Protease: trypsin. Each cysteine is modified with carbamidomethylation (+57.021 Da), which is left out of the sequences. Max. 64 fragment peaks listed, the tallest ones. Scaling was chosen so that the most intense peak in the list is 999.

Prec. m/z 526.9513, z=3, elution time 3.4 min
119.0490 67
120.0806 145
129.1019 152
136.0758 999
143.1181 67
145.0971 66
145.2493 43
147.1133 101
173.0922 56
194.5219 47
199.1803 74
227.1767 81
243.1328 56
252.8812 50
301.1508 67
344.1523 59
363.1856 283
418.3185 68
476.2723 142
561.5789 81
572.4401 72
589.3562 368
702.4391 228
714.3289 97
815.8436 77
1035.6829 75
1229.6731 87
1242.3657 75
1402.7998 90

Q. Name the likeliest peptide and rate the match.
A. TAQLDNAYILLTDK
How sure: 0.99
Could also be: none found

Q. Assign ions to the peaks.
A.
136.0758 imm. Y
589.3562 y5+
363.1856 y3+
702.4391 y6+
129.1019 y1-H2O+
476.2723 y4+
147.1133 y1+
227.1767 internal IL
199.1803 internal IL-CO
301.1508 b3+
145.0971 a2+
173.0922 b2+